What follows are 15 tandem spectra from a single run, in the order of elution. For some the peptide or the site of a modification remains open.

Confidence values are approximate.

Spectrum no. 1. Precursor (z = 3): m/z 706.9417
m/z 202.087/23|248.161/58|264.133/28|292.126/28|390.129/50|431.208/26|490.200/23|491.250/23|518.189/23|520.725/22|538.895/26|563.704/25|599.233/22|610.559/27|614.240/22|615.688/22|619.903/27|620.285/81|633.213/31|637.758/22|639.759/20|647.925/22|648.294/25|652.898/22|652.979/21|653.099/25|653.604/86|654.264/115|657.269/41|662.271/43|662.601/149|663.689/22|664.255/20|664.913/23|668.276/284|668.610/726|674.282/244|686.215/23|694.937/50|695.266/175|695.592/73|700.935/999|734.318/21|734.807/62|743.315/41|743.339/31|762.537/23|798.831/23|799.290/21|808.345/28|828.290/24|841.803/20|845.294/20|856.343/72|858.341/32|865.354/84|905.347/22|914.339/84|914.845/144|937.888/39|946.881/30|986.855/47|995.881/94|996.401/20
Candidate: QYDEDGHTS[Phospho]EEKEGDATK
Match confidence: 0.60
Other contenders: QYDEDGHT[Phospho]SEEKEGDATK 0.40
Peak identities (best match):
700.935 prec-H2O(3+)
674.282 prec-H3PO4(3+)
914.845 y16(2+) 13C
995.881 y17(2+)
914.339 y16(2+)
865.354 y16-H3PO4(2+)
620.285 y6
734.807 y13(2+)
248.161 y2
390.129 b3-NH3
986.855 b17(2+)
743.315 y14-H3PO4(2+)
633.213 b5-H2O
946.881 y17-H3PO4(2+)
264.133 a2
292.126 b2
828.290 b7-NH3
518.189 b4-H2O
686.215 b11(2+)
491.250 y5
905.347 y16-H2O(2+)
637.758 y11(2+)
664.255 y17(3+)
845.294 b7

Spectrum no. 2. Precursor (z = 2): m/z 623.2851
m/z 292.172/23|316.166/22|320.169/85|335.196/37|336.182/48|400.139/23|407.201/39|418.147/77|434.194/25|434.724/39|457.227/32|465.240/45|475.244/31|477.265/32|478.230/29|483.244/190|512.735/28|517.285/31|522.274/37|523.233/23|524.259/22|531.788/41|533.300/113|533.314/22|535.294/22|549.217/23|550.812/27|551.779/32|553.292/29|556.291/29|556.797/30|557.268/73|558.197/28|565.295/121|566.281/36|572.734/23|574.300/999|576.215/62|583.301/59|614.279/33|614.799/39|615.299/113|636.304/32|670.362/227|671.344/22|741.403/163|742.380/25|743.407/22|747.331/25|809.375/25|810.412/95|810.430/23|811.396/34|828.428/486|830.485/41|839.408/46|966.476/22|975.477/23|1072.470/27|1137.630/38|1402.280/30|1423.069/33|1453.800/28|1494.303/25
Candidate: S[Phospho]LHSAHSLASR
Match confidence: 0.99
Formula: C48H81N18O19P
Calculated monoisotopic mass: 1244.5663 Da
Explained intensity: 62%
Bond coverage: 5 of 10
Peak identities:
574.300 prec-H3PO4(2+)
828.428 y8
670.362 y6
483.244 y9(2+)
741.403 y7
533.300 y5
615.299 b6-H3PO4
320.169 b3-H3PO4
418.147 b3
576.215 b5
407.201 b4-H3PO4
811.396 y8-NH3
614.279 prec-H2O(2+)
558.197 b5-H2O
400.139 b3-H2O
316.166 y3-NH3

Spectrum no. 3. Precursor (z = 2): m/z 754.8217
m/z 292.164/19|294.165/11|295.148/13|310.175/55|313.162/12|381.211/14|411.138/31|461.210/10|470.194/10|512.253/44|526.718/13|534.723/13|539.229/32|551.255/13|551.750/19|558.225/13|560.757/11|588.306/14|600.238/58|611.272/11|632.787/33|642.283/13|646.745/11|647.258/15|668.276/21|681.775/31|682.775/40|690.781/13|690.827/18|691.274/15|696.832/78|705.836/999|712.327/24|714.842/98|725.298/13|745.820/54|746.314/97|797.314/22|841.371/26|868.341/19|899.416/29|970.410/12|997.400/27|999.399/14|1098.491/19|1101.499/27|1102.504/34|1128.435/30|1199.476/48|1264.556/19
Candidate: RSS[Phospho]KEEAEMAYK
Match confidence: 0.50
Other contenders: RS[Phospho]SKEEAEMAYK 0.45
Peak identities (best match):
705.836 prec-H3PO4(2+)
746.314 prec-NH3(2+)
600.238 b10(2+)
310.175 y2
745.820 prec-H2O(2+)
1199.476 b10
512.253 y4
1102.504 b10-H3PO4 13C
632.787 b11-H3PO4(2+)
539.229 b4
681.775 b11(2+)
411.138 b3
1128.435 b9
899.416 b8-H3PO4
997.400 b8
1101.499 b10-H3PO4
841.371 y7
712.327 y6
797.314 b6
668.276 b5
292.164 y2-H2O
868.341 b7
1264.556 b11-H3PO4
381.211 y3
551.255 b10-H3PO4(2+)
970.410 y8
313.162 b3-H3PO4

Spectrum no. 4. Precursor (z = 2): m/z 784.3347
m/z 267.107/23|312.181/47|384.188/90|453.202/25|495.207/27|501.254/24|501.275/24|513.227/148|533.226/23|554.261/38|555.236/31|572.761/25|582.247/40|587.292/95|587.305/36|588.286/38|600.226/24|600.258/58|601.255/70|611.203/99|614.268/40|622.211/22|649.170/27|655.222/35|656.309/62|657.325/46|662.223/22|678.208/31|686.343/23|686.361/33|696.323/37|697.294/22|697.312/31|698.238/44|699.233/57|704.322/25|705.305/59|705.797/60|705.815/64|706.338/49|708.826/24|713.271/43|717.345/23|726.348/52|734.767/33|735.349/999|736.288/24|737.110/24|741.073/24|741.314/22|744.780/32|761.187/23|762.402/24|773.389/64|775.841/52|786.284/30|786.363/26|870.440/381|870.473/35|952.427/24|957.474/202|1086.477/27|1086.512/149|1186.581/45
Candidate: SAGS[Phospho]VESPSVSSTHR
Match confidence: 0.95
Formula: C59H99N20O28P
Calculated monoisotopic mass: 1566.6675 Da
Explained intensity: 63%
Bond coverage: 9 of 14
Peak identities:
735.349 prec-H3PO4(2+)
870.440 y8
957.474 y9
1086.512 y10
513.227 b6-H3PO4
611.203 b6
587.292 y5
384.188 b5-H3PO4
773.389 y7
656.309 y13-H3PO4(2+)
705.305 y13(2+)
600.258 b7-H3PO4
775.841 prec-NH3(2+)
312.181 y2
698.238 b7
686.361 y6
697.312 b8-H3PO4
697.294 b14(2+)

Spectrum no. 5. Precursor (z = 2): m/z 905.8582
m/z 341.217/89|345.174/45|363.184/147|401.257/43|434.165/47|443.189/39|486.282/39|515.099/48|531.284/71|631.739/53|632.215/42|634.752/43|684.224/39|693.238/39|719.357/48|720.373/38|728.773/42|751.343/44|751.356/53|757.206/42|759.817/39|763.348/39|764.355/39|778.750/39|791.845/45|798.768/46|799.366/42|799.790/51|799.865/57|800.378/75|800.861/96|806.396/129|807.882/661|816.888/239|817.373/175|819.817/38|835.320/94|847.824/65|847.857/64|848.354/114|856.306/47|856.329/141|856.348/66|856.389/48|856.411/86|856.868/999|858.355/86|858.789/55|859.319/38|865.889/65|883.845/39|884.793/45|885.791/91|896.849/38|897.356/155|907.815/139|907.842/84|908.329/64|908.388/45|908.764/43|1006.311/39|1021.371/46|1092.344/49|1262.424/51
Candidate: RHS[Phospho]S[Phospho]ETFSSTPSATR
Match confidence: 0.70
Other contenders: RHS[Phospho]SET[Phospho]FSSTPSATR 0.15; another sequence or form 0.15
Peak identities (best match):
856.868 prec-H3PO4(2+)
363.184 b3-H3PO4
806.396 y8
531.284 y5
1262.424 b10-H2O
1092.344 b8
719.357 y7
757.206 b5
896.849 prec-H2O(2+)

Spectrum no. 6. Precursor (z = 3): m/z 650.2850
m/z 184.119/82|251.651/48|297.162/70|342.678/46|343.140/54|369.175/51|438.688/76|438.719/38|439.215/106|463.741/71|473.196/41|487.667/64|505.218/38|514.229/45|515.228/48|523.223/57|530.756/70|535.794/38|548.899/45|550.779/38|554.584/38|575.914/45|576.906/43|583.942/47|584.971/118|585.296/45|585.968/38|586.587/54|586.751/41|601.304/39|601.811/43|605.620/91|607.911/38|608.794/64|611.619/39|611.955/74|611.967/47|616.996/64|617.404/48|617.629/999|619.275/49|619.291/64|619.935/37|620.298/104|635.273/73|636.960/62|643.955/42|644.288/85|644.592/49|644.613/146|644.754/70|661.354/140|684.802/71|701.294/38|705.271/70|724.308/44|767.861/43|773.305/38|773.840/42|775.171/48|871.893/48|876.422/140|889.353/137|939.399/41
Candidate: TRS[Phospho]RS[Phospho]PESQVIGENTK
Match confidence: 0.45
Other contenders: T[Phospho]RSRS[Phospho]PESQVIGENTK 0.35; T[Phospho]RS[Phospho]RSPESQVIGENTK 0.05; another sequence or form 0.15
Peak identities (best match):
617.629 prec-H3PO4(3+)
644.613 prec-NH3(3+)
661.354 y6
644.288 prec-H2O(3+)
438.688 b7-H3PO4(2+)
684.802 y12(2+)
644.754 b10(2+)
601.811 y11(2+) 13C
601.304 y11(2+)
701.294 b11(2+)

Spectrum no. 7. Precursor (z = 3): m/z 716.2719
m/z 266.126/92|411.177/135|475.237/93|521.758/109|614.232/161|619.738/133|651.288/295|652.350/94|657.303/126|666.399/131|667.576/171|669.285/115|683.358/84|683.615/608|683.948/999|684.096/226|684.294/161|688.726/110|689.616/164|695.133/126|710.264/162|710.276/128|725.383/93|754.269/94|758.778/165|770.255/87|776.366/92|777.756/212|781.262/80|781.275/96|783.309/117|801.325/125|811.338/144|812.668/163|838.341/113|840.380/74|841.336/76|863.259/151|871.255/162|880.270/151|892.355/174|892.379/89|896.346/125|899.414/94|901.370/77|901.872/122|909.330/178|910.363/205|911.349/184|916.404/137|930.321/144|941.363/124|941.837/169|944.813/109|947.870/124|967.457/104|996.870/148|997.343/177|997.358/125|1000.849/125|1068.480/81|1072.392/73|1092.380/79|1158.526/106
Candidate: HQYSDYDYHS[Phospho]S[Phospho]SEKLK
Match confidence: 0.40
Other contenders: HQYSDYDYHS[Phospho]SS[Phospho]EKLK 0.40; HQYSDYDYHSS[Phospho]S[Phospho]EKLK 0.15
Peak identities (best match):
683.948 prec-H3PO4(3+) 13C
683.615 prec-H3PO4(3+)
909.330 b7
892.355 y14-H3PO4(2+)
758.778 y11(2+)
871.255 b13-H2O(2+)
614.232 b5-NH3
880.270 b13(2+)
996.870 y15-NH3(2+)
411.177 b3-H2O
619.738 y9(2+)
710.276 prec-H2O(3+)
1000.849 b15(2+)
941.363 y14(2+)
688.726 b10(2+)
266.126 b2
840.380 y7-H3PO4
1072.392 b8

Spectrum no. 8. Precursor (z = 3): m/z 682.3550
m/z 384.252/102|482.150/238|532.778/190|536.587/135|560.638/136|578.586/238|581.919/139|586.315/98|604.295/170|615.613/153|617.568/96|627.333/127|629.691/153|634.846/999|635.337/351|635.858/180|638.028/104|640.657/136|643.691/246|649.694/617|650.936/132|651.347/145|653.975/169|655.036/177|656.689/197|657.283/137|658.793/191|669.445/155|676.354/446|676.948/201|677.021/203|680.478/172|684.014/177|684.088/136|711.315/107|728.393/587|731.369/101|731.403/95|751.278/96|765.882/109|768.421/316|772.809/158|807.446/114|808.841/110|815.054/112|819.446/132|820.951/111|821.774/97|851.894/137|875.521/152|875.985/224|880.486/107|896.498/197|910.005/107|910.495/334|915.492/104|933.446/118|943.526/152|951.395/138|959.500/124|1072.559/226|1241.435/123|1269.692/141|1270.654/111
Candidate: KSLT[Phospho]PAVPVESKPDKPSGK
Match confidence: 0.60
Other contenders: KS[Phospho]LTPAVPVESKPDKPSGK 0.30
Peak identities (best match):
634.846 y12(2+)
649.694 prec-H3PO4(3+)
728.393 y7
676.354 prec-H2O(3+)
768.421 y15(2+)
1072.559 y10
875.521 b9-H3PO4
943.526 y9
910.005 y18-H3PO4(2+)
915.492 y17(2+)
586.315 y11(2+)

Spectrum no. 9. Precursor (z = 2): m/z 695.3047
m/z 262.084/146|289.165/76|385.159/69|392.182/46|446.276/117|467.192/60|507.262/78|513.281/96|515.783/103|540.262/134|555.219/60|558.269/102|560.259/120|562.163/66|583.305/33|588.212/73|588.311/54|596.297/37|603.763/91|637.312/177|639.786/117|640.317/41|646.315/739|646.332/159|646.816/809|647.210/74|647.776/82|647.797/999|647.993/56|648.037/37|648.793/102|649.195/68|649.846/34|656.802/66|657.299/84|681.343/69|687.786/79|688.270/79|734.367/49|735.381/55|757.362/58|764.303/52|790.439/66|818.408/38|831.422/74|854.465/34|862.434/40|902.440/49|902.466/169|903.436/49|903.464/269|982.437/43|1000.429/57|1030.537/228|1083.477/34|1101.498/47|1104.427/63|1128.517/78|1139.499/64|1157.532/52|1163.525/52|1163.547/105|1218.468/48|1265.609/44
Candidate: TC[Carbamidomethyl]KPAFLS[Phospho]EEK
Match confidence: 0.90
Formula: C57H93N14O22PS
Calculated monoisotopic mass: 1388.6047 Da
Explained intensity: 37%
Bond coverage: 4 of 10
Peak identities:
646.816 prec-H3PO4(2+) 13C
646.315 prec-H3PO4(2+)
1030.537 y9-H3PO4
902.466 y8-H3PO4
262.084 b2
540.262 b5-H2O
515.783 y9-H3PO4(2+)
558.269 b5
1128.517 y9
1000.429 y8
734.367 y6-H3PO4
982.437 y8-H2O
818.408 b7

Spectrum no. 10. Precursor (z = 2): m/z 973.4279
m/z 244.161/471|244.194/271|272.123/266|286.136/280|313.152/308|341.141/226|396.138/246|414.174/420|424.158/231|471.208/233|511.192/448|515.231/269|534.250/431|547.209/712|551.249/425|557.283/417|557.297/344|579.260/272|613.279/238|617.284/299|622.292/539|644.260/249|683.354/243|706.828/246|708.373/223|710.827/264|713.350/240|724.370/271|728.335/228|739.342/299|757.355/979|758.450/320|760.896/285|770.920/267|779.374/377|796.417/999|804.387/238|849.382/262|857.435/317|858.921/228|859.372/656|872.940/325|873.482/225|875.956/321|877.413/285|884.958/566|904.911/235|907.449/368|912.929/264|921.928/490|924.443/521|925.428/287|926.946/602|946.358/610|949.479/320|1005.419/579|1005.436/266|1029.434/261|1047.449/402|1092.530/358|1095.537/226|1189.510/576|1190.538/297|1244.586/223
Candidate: MGPSSSPIPSPSPS[Phospho]PTDPK
Match confidence: 0.75
Other contenders: MGPSSSPIPSPS[Phospho]PSPTDPK 0.15; another sequence or form 0.10
Peak identities (best match):
757.355 b8
547.209 b6
1189.510 y11
924.443 prec-H3PO4(2+)
244.161 y2
907.449 y9-H3PO4
557.297 y5
739.342 b8-H2O
272.123 internal PSS
1005.436 y9
644.260 b7
858.921 y18-H3PO4(2+)

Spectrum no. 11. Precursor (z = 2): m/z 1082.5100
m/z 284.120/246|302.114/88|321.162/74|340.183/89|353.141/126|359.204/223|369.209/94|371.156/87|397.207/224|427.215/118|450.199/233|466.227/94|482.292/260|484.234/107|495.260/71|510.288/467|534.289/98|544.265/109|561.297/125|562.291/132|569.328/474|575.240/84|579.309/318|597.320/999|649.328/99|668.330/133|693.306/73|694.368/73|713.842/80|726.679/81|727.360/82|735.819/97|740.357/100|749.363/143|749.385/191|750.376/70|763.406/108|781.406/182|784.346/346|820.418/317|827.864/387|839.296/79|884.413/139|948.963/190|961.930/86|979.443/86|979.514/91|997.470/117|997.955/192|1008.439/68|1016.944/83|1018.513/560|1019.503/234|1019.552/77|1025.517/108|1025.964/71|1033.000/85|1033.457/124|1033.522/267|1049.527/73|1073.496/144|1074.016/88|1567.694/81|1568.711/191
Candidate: LGPELSPSPTS[Phospho]PTATSTTPSR
Match confidence: 0.90
Formula: C88H147N24O37P
Calculated monoisotopic mass: 2163.0097 Da
Explained intensity: 63%
Bond coverage: 13 of 20
Peak identities:
597.320 b6
1018.513 y10
569.328 a6
510.288 b5
827.864 y16(2+)
784.346 y15(2+)
579.309 b6-H2O
820.418 y8
1033.522 prec-H3PO4(2+)
482.292 a5
397.207 b4
359.204 y3
749.385 y7
781.406 b8
1073.496 prec-H2O(2+)
884.413 y17(2+)
561.297 y5
427.215 internal PELS
997.470 y19(2+)
544.265 y5-NH3
763.406 b8-H2O
735.819 y14(2+)
369.209 a4
979.514 b10
340.183 internal PEL
1074.016 prec-NH3(2+)
1567.694 y15
694.368 b7
1025.964 y20(2+)

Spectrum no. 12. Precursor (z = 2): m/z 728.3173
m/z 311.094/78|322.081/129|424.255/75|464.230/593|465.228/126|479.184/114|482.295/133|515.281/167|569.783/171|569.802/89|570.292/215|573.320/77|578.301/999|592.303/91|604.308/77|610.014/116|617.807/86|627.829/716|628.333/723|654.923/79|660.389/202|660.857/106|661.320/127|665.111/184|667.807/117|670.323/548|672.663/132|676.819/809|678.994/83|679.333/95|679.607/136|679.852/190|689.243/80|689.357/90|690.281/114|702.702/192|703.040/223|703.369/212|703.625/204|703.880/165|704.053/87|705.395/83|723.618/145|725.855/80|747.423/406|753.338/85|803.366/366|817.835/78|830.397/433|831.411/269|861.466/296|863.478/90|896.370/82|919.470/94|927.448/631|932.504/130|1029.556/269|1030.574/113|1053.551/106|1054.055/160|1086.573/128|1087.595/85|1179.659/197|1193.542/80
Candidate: DSS[Phospho]GPANSTADLLK
Match confidence: 0.80
Other contenders: DS[Phospho]SGPANSTADLLK 0.20
Peak identities (best match):
578.301 y12-H3PO4(2+)
747.423 y7
861.466 y8
1029.556 y10
660.389 y6
515.281 y10(2+)
932.504 y9
322.081 internal S[Phospho]GP
1086.573 y11
679.333 prec-H3PO4(2+)

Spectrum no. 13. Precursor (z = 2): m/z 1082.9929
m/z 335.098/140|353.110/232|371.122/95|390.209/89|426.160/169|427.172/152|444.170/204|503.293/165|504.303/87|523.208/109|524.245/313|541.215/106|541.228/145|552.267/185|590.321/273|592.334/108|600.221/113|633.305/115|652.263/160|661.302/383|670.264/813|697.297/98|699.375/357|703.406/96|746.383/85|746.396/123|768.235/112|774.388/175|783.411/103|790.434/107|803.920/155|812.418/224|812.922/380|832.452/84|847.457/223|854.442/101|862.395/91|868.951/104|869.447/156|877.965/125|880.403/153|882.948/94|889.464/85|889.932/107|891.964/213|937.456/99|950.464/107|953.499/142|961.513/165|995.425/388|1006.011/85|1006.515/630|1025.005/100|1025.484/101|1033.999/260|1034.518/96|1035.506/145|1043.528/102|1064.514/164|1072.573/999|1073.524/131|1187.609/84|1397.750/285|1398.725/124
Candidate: SDTGT[Phospho]PEPLDPQGSLSLSQR
Match confidence: 0.55
Other contenders: S[Phospho]DTGTPEPLDPQGSLSLSQR 0.35; SDT[Phospho]GTPEPLDPQGSLSLSQR 0.05
Peak identities (best match):
1072.573 y10
670.264 b7-H3PO4
995.425 b10-H3PO4
812.922 y15(2+) 13C
699.375 y13(2+)
1397.750 y13
590.321 y5
1033.999 prec-H3PO4(2+)
812.418 y15(2+)
847.457 y8
444.170 b5-H3PO4
552.267 internal PEPLD
503.293 y4
803.920 y15-NH3(2+)
880.403 b9-H3PO4
541.228 b6-H3PO4
768.235 b7
790.434 y7
703.406 y6
390.209 y3
1187.609 y11

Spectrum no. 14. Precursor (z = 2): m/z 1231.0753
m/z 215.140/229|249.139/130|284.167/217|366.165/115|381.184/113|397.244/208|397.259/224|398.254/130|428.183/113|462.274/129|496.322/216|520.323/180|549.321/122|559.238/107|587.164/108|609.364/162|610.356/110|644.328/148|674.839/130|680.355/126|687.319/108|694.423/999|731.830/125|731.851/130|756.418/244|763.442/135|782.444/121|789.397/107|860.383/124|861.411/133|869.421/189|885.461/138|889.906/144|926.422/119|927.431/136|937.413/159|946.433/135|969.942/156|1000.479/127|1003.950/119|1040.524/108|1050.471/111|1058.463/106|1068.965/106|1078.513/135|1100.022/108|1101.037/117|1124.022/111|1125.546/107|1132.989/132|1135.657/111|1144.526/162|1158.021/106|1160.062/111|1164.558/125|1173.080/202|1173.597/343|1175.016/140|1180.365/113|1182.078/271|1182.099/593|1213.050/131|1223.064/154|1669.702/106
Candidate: LTLEGLEEDDDDRVS[Phospho]PTVLHK
Match confidence: 0.99
Formula: C101H166N27O42P
Calculated monoisotopic mass: 2460.1421 Da
Explained intensity: 38%
Bond coverage: 10 of 20
Peak identities:
694.423 y6
1182.099 prec-H3PO4(2+)
756.418 b7
215.140 b2
397.259 y3
284.167 y2
496.322 y4
609.364 b6-H2O
885.461 b8
763.442 y7-H3PO4
861.411 y7
1000.479 b9
1124.022 y19(2+)
1040.524 b19-H3PO4(2+)
1125.546 y20-H3PO4(2+)
1058.463 y18-H2O(2+)
1158.021 b20(2+)

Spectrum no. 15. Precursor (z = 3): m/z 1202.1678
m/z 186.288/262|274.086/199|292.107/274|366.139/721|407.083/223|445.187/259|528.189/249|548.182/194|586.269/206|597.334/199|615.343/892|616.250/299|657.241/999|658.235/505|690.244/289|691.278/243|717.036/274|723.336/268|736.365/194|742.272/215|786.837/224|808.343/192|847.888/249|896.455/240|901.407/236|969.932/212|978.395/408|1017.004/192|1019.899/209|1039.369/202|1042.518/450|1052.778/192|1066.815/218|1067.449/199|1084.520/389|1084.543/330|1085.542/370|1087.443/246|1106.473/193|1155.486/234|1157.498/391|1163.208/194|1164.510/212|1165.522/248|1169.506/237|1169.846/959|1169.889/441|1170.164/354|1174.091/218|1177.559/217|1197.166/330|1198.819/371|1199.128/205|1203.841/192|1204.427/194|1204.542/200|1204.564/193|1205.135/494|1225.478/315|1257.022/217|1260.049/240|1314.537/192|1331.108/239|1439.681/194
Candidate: TEEQQGLDEGFDSLTDQS[Phospho]TGETDPDDVSGVQPK
Match confidence: 0.20
Other contenders: TEEQQGLDEGFDSLTDQSTGET[Phospho]DPDDVSGVQPK 0.15; TEEQQGLDEGFDSLTDQST[Phospho]GETDPDDVSGVQPK 0.10; TEEQQGLDEGFDS[Phospho]LTDQSTGETDPDDVSGVQPK 0.05; another sequence or form 0.50
Peak identities (best match):
1169.846 prec-H3PO4(3+) 13C
615.343 y6
616.250 b5
1087.443 b10
1169.506 prec-H3PO4(3+)
901.407 b8
1019.899 y19-NH3(2+)
597.334 y6-H2O

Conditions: Sampled organism(s): Homo sapiens. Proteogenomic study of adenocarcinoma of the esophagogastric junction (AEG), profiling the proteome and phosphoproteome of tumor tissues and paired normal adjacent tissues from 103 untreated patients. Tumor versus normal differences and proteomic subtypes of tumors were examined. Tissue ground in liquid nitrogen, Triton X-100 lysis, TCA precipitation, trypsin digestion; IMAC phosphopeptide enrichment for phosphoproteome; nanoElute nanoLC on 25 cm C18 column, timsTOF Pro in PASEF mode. Proteolytic enzyme: trypsin.